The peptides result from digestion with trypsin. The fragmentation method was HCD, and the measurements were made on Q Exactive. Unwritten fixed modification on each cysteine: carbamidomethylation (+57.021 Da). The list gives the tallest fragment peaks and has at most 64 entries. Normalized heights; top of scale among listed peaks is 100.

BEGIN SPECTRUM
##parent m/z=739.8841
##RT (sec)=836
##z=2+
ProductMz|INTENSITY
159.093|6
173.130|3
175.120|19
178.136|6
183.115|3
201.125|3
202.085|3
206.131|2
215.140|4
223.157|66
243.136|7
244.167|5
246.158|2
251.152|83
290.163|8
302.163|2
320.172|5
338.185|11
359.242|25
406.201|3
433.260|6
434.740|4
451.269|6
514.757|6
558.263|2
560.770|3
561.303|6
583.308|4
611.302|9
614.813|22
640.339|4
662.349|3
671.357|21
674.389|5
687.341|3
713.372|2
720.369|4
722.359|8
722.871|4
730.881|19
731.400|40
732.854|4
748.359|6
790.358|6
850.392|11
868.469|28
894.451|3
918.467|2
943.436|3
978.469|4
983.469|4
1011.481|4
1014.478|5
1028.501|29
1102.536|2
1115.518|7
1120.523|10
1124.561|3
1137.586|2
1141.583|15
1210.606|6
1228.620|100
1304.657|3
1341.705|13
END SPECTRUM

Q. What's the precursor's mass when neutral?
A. Mass (neutral) 1477.754 Da, computed as (m/z − 1.00728) × 2.

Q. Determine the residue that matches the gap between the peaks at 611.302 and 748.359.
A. Observed 137.057, residue mass 137.059, matched to histidine (H).

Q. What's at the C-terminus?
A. Arginine, R.

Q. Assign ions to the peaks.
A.
y1: 175.120
y2: 246.158
y3: 359.242
y5: 561.303
y6: 674.389
y8: 868.469
y8++: 434.740
y9: 1028.501
y9++: 514.757
y10: 1141.583
y11: 1228.620
y11++: 614.813
y12: 1341.705
y12++: 671.357
b2: 251.152
b3: 338.185
b4: 451.269
b5: 611.302
b6: 748.359
b8: 918.467
b10: 1120.523
b10++: 560.770
b12: 1304.657
y9-NH3: 1011.481
y10-NH3: 1124.561
y11-H2O: 1210.606
y12-H2O++: 662.349
b3-H2O: 320.172
b4-H2O: 433.260
a2: 223.157
a5: 583.308
a6: 720.369
parent-H2O++: 730.881
internal-LS-CO: 173.130
internal-LS-H2O: 183.115
internal-LS: 201.125

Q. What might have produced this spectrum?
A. {"HLSLCHGLSDLAR": 0.99}

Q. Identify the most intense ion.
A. Peak m/z 1228.620 -> y11: the last 11 residues (SLCHGLSDLAR), charge 1+.